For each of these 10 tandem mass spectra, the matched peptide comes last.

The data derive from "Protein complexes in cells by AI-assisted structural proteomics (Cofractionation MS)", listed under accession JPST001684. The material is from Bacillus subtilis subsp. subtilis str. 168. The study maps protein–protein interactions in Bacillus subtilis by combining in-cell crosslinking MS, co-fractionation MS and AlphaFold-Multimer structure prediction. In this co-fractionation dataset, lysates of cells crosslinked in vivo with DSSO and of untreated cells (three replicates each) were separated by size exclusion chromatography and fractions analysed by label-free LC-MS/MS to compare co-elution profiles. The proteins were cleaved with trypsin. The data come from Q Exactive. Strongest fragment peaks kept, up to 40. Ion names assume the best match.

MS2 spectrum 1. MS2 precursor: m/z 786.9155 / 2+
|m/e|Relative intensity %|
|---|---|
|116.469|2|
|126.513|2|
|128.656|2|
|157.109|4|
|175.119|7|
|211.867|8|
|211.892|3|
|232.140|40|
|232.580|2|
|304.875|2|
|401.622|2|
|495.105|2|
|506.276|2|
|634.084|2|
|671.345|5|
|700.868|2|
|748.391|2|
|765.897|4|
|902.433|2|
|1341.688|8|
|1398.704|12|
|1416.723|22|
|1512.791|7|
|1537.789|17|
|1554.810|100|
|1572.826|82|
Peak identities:
157.11  y1-H2O
175.12  y1
232.14  y2
506.28  y9^2
1341.69  b12
1398.70  b13
1572.83  precursor
Call: VAYVEPSRRPADGR
Match probability: 90%
Alternatives: none found

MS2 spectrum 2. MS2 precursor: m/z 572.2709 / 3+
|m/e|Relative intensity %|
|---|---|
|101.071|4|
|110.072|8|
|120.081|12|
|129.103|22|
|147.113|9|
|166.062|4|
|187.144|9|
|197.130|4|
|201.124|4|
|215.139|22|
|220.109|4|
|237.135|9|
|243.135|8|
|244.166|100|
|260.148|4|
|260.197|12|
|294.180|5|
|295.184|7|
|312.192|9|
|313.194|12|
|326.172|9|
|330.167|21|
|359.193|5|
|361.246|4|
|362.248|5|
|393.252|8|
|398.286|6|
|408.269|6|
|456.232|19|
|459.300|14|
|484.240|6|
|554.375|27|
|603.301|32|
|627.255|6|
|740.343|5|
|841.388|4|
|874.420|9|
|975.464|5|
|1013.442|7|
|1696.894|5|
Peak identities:
110.07  H immonium
120.08  F immonium
220.11  y4-NH3^2
237.14  b2
456.23  y4
603.30  y5
627.26  b5
740.34  b6
841.39  b7
874.42  y8
975.46  y9
1013.44  b9
Call: VHSEC[+71.0371]LTGDVFGSHR
Match probability: 90%
Alternatives: none found

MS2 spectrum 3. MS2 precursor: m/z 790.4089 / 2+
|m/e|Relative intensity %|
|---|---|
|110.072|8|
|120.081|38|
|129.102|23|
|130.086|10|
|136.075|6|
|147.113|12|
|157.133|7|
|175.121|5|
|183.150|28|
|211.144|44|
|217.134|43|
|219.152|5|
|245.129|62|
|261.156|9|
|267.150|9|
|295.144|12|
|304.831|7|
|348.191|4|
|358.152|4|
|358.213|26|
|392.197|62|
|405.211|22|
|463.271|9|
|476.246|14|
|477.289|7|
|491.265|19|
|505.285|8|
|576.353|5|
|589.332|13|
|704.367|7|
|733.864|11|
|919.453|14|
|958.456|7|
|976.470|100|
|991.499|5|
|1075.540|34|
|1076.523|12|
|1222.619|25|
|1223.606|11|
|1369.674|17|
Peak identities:
120.08  F immonium
129.10  y1-H2O
130.09  y1-NH3
147.11  y1
183.15  a2
211.14  b2
217.13  int PF-CO
245.13  int PF
261.16  y2
267.15  int FF-CO
295.14  int FF
348.19  y3
358.21  b3
392.20  int PFF
405.21  y4
476.25  y5
477.29  a4
491.27  int PFFV
505.29  b4
589.33  y6
704.37  y7
733.86  y15^2
919.45  y10
958.46  y11-H2O
976.47  y11
991.50  b10
1075.54  y12
1222.62  y13
1369.67  y14
Call: IPFFVGGSADLAGSNK
Match probability: 99%
Alternatives: none found

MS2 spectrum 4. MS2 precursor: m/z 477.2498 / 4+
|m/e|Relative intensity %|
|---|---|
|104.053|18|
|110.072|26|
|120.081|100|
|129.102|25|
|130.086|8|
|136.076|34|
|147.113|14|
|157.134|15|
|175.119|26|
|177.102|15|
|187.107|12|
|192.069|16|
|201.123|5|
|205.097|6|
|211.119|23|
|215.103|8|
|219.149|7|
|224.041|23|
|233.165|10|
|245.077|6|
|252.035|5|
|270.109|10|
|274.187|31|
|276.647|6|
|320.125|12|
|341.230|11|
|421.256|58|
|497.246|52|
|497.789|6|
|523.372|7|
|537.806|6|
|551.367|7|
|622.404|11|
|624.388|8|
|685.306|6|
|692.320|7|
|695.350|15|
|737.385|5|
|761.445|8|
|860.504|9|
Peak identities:
104.05  M immonium
110.07  H immonium
120.08  F immonium
129.10  y1-H2O
130.09  y1-NH3
147.11  y1
177.10  int GF-CO
187.11  int DV-CO
205.10  int GF
211.12  b2-NH3
215.10  int DV
270.11  int PGD
320.13  int GFD
497.25  b5
537.81  y9^2
624.39  y5
685.31  b7
761.45  y6
860.50  y7
Call: ARPGDMGFDVVHLNLHK
Match probability: 90%
Alternatives: none found

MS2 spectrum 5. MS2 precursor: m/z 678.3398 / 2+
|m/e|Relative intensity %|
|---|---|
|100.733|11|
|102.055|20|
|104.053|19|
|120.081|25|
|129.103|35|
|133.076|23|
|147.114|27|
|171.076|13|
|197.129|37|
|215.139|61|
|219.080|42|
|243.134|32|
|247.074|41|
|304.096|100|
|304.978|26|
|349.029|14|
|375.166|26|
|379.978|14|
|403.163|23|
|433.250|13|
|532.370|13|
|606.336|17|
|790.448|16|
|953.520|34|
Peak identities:
104.05  M immonium
120.08  F immonium
129.10  y1-H2O
147.11  y1
219.08  a2
247.07  b2
304.10  b3
403.16  b4
790.45  y8-CH4SO
953.52  y9
Call: DMGVVLAFGM[+15.9949]TAK
Match probability: 90%
Alternatives: none found

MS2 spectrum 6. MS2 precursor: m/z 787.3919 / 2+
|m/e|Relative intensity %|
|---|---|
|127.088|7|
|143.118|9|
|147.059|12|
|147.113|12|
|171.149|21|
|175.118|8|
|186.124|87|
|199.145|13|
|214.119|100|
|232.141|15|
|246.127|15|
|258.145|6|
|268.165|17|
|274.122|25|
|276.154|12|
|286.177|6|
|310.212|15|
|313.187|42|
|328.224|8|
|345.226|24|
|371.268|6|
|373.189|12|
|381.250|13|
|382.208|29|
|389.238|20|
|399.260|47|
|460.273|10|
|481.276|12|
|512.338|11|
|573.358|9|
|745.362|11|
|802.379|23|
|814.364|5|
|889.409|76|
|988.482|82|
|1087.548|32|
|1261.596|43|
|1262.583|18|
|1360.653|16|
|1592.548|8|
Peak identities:
171.15  int VV-CO
175.12  y1
186.12  a2
199.15  int VV
214.12  b2
232.14  y2
246.13  int VC[+71.0371]-CO
268.17  int VVS-H2O
274.12  int VC[+71.0371]
286.18  int VVS
313.19  b3
345.23  y3
373.19  y7^2
745.36  y7
802.38  y8
889.41  y9
988.48  y10
1087.55  y11
1261.60  y12
1360.65  y13
Call: NVVC[+71.0371]VVSGGNNDIGR
Match probability: 90%
Alternatives: none found

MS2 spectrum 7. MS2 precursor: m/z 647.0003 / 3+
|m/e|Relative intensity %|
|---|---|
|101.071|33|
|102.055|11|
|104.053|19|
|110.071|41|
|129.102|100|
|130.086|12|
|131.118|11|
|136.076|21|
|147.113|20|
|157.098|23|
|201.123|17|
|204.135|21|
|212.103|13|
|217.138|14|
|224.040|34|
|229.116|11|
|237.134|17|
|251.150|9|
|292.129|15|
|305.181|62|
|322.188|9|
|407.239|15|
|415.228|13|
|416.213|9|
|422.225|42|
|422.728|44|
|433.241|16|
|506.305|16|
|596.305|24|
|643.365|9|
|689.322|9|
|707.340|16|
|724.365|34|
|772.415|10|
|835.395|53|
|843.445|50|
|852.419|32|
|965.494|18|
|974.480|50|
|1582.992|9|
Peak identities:
101.07  Q immonium
102.06  E immonium
104.05  M immonium
110.07  H immonium
129.10  a2
130.09  y1-NH3
136.08  Y immonium
147.11  y1
157.10  b2
204.14  y2
237.13  int HV
251.15  int LH
292.13  int QY
305.18  y3
322.19  b6^2
407.24  b4
415.23  y4-H2O
416.21  y4-NH3
422.23  b8^2
422.73  b8^2 13C
433.24  y4
506.31  b5
596.31  y5
643.37  b6
707.34  y6-NH3
724.37  y6
772.42  b7
835.40  y14^2
843.45  b8
852.42  y7
965.49  y8
974.48  b9
Call: GVLHVHEAMIQQYQTGK
Match probability: 99%
Alternatives: none found

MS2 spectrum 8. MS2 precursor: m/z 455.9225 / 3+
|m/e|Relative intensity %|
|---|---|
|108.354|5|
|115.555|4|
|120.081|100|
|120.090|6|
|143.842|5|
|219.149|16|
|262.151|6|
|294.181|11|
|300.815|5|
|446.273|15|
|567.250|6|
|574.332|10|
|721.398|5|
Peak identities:
120.08  F immonium
219.15  a2
262.15  y2
446.27  y4
574.33  y5
721.40  y6
Call: FVSPLTFQALSR
Match probability: 90%
Alternatives: none found

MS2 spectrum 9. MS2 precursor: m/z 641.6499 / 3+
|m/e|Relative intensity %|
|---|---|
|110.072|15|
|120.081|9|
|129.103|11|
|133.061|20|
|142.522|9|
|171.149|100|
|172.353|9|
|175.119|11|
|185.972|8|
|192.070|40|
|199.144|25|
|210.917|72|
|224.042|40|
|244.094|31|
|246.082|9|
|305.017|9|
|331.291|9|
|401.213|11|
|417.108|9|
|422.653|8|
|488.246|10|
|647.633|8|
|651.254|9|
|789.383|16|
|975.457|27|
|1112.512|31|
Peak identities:
110.07  H immonium
120.08  F immonium
171.15  a2
175.12  y1
199.14  b2
244.09  int GEG
401.21  y3
488.25  y4
789.38  y7
975.46  y9
1112.51  y10
Call: VVDVNNGLHGEGPFSPER
Match probability: 90%
Alternatives: none found

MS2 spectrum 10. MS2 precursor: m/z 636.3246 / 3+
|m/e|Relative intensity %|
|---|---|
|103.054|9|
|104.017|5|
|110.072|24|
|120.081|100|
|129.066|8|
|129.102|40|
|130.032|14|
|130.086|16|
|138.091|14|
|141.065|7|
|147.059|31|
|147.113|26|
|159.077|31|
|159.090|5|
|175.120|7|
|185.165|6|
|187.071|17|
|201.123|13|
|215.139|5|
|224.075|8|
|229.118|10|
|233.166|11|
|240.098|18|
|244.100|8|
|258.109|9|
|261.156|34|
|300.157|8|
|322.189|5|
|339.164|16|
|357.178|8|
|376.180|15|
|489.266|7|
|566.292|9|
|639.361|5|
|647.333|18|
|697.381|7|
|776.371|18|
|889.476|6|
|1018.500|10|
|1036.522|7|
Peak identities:
120.08  F immonium
129.10  y1-H2O
130.09  y1-NH3
141.07  int SA-H2O
147.11  y1
159.08  int SA
201.12  int LD-CO
229.12  int LD
240.10  b2-H2O
258.11  b2
261.16  y2
300.16  int ALD
339.16  b3-H2O
357.18  b3
376.18  y3
489.27  y4
566.29  b6-H2O
647.33  y6
697.38  b7
776.37  y7
889.48  y8
1018.50  b9
1036.52  y9
Call: EQVLGGLC[+71.0371]FIESALDNK
Match probability: 90%
Alternatives: none found